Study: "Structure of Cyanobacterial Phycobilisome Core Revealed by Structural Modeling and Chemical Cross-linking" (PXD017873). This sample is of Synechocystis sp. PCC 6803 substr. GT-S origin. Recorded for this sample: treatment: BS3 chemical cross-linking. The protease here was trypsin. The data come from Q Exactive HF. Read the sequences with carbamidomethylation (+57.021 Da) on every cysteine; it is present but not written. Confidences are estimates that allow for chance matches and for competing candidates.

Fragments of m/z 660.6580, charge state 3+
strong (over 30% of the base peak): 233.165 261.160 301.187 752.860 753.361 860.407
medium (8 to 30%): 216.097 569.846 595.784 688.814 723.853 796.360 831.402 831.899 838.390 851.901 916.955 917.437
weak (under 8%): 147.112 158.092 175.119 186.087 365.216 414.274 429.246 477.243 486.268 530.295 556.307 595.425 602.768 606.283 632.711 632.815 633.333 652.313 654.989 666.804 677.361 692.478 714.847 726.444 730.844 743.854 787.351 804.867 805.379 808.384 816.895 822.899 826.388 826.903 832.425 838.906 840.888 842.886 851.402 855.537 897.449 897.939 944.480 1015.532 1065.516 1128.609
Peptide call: FLSQPFFVAEVFTGAPGK with a calcium ion in place of two protons (+37.947 Da) (unlocalised)
Probability: 0.90
Organism: Synechocystis sp. | Neutral mass: 1978.952 Da
Marked peaks:
ion	m/z
y1	147.112
int. SQ	216.097
a2	233.165
b2	261.160
y3	301.187
y5	429.246
y6	530.295
parent-17(3+)	654.989
y7	677.361
y14-18(2+)	743.854
y14(2+)	752.860
y14(2+) iso1	753.361
y15-17(2+)	808.384
y15(2+)	816.895
y16-18(2+)	851.402
y16-17(2+)	851.901
y16(2+)	860.407
y17(2+)	916.955